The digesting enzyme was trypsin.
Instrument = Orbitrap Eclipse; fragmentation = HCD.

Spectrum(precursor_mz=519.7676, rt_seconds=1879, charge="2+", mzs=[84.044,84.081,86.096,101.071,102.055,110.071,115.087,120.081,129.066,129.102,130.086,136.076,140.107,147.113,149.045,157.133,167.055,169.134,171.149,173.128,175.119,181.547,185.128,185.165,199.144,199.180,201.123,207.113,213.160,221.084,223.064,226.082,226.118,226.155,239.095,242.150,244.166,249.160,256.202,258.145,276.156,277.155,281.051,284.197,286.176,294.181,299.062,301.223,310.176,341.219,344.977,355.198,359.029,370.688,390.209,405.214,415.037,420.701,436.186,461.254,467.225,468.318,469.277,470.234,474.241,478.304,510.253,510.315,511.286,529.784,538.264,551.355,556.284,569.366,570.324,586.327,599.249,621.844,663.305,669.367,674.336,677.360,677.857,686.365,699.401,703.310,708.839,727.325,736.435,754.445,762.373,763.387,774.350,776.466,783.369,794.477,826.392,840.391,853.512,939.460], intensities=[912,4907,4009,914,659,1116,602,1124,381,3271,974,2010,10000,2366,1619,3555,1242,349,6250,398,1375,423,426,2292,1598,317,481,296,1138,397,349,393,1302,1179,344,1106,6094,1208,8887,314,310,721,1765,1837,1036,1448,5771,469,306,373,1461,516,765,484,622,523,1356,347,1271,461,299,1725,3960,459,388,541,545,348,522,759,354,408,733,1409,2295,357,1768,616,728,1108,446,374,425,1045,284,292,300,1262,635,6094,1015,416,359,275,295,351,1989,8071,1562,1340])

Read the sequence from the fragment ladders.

With a charge of 2+, the precursor at m/z 519.7676 amounts to 1037.521 Da as a neutral molecule.

In the y series, reading runs from the C-terminus and begins at water plus a proton (19.018):
y1 147.113: +128.095 = K
y2 276.156: +129.043 = E
y3 436.186: +160.030 = C(+57.02)
y4 599.249: +163.063 = Y
y? 783.369: +184.120 = a mass that would fit A + L/I
y? 840.391: +57.022 = G
y? 939.460: +99.069 = V
Between the last y ion and the whole peptide (MH+): 99.07 = V

Start at 1.007 (a proton) and follow the b series from the N-terminus:
b2 199.144: +198.137 = perhaps V + V
b? 763.387: +564.243 = a stretch of undetermined residues
(MH+ - H2O) less the final b ion: 257.13 = a mass that would fit A + W, or E + K, or R + T

Combined: VVG[184.120]YC(cam)EK. These steps give only the mass of each gap.

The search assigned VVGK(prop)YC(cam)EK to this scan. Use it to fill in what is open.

184.120 = K(prop) (calculated 184.121)
Total: 1037.522 Da calculated, 1037.521 Da from the precursor.

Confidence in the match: probable
Fragment assignments: 147.113 = y1, 276.156 = y2, 436.186 = y3, 599.249 = y4, 783.369 = y5, 840.391 = y6, 420.701 = y6++, 939.460 = y7, 470.234 = y7++, 199.144 = b2, 763.387 = b6, 129.102 = y1-H2O, 130.086 = y1-NH3, 258.145 = y2-H2O, 586.327 = b5-NH3, 171.149 = a2, 84.044 = imm(E-H2O), 84.081 = imm(K-NH3), 102.055 = imm(E), 136.076 = imm(Y)